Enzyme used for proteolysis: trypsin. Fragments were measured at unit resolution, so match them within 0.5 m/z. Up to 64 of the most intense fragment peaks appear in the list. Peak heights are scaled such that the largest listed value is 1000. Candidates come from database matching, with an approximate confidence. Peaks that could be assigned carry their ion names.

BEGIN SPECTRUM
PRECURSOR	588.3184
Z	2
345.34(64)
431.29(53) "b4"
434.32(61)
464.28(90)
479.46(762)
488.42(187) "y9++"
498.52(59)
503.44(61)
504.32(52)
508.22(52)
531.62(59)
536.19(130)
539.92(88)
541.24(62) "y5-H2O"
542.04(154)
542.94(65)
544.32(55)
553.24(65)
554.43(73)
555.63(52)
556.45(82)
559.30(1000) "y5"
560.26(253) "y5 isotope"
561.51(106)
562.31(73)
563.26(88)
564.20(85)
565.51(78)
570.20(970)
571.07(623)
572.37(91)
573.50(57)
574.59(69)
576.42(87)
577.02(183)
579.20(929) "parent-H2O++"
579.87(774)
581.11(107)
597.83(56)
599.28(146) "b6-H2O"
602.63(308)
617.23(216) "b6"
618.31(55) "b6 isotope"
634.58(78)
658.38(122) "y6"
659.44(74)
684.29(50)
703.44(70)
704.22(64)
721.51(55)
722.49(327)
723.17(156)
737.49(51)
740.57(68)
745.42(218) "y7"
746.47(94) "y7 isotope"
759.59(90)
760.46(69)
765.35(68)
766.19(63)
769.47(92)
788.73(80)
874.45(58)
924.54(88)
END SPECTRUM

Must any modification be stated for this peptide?
The answer is no.

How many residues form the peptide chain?
Its length is 11 residues.

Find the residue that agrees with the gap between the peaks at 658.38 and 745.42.
Gap 87.04: serine (S), residue mass 87.03.

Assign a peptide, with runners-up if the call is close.
LSTESVPSTVR
Estimated confidence: 0.99

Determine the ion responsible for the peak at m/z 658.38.
The annotation at m/z 658.38 is y6, which stands for the last 6 residues (VPSTVR), charge 1+.

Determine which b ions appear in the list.
b4 and b6.

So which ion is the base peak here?
It is y5 at m/z 559.30: the last 5 residues (PSTVR), charge 1+.